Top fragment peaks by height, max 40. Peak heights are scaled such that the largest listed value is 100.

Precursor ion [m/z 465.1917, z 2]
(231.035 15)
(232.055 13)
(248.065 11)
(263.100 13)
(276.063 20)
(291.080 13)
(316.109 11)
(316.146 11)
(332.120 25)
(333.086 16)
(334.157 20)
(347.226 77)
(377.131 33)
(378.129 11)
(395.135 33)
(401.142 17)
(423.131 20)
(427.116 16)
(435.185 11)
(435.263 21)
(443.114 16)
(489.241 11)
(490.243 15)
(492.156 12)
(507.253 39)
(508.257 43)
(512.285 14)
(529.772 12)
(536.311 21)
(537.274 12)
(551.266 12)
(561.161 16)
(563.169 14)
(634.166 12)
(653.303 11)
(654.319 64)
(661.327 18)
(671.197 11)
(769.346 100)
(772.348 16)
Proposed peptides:
1) C(+57.02)DFC(+57.02)SLK	probable, 90%
Formula: C38H60N10O13S2 | Calculated monoisotopic mass: 928.3783 Da | Mass error: -10.1 ppm | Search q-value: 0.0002
What each peak is: {"y6": 769.346, "y3": 347.226, "y5": 654.319, "y4": 507.253, "a3": 395.135, "b2": 276.063, "b3": 423.131, "DF internal": 263.100, "y4-H2O": 489.241, "a2": 248.065}

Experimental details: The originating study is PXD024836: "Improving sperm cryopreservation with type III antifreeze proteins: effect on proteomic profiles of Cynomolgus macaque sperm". Conditions of this sample: organism: Macaca fascicularis; material: sperm. Proteins were cut into peptides with trypsin. Tandem mass spectra were obtained on timsTOF Pro.